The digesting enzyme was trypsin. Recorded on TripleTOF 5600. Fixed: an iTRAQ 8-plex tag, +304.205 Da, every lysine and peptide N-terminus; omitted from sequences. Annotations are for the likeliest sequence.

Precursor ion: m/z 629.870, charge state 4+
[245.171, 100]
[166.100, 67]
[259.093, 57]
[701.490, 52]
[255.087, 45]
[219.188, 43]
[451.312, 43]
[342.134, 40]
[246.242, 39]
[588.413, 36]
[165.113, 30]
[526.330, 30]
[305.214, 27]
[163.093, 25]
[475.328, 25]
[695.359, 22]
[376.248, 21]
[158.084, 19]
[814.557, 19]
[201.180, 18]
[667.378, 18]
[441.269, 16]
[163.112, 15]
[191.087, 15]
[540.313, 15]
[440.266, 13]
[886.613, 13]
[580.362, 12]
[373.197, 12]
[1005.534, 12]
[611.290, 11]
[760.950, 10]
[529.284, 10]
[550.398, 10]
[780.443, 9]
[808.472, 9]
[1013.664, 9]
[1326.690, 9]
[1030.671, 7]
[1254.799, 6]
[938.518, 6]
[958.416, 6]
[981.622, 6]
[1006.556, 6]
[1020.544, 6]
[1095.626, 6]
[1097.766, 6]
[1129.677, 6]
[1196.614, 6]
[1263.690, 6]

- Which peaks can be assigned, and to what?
  451.31 → y1+
580.36 → y2+
808.47 → y4+
376.25 → b1+
588.41 → b3+
701.49 → b4+
814.56 → b5+
1013.66 → b7+
1254.80 → b9+
305.21 → cleaved tag

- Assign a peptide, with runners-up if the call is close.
  AVLLIAQQLPEDLLDEK
Confidence in the match: secure

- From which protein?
  Large ribosomal subunit protein uL10 (rplP0, A0A097QTS8), residues 274 to 290.

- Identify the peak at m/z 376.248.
  m/z 376.248, ion b1+, the first residue (A), charge 1+.